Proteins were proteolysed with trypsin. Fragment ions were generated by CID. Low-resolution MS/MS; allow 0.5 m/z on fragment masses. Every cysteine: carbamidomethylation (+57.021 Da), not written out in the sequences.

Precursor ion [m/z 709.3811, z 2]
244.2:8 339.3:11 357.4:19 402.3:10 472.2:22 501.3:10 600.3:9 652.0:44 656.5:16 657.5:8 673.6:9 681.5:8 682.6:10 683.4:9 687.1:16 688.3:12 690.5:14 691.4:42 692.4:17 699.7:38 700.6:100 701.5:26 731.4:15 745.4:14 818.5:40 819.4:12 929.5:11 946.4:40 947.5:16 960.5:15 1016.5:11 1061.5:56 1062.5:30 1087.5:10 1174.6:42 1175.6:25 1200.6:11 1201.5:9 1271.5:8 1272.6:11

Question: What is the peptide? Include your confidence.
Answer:
1. DKLDQSTEVALAK [99%]

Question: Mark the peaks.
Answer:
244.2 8 b2+
339.3 11 b3-H2O+
357.4 19 y7-H2O++ or b3+
402.3 10 y4+
472.2 22 b4+
501.3 10 y5+
600.3 9 b5+
652.0 44 y12++
656.5 16 none
657.5 8 none
673.6 9 none
681.5 8 none
682.6 10 none
683.4 9 none
687.1 16 none
688.3 12 none
690.5 14 none
691.4 42 none
692.4 17 none
699.7 38 none
700.6 100 precursor-H2O++
701.5 26 none
731.4 15 y7+
745.4 14 none
818.5 40 y8+
819.4 12 y8+ isotope
929.5 11 y9-NH3+
946.4 40 y9+
947.5 16 y9+ isotope
960.5 15 none
1016.5 11 b9+
1061.5 56 y10+
1062.5 30 y10+ isotope
1087.5 10 b10+
1174.6 42 y11+
1175.6 25 y11+ isotope
1200.6 11 b11+
1201.5 9 b11+ isotope
1271.5 8 b12+
1272.6 11 none

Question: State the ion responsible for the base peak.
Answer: m/z 700.6 is assigned as precursor-H2O++, that is, the whole peptide after loss of water.

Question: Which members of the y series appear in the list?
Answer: y4, y5, y7, y8, y9, y10, y11 and y12.

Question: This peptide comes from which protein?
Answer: Radial spoke head protein 4-like protein A (CGI_10022074, K1RSP5), residues 79 to 91 (other genes whose proteins hold it: 2).

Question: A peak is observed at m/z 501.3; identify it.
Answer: Identity of m/z 501.3: y5+ - the last 5 residues (VALAK), charge 1+.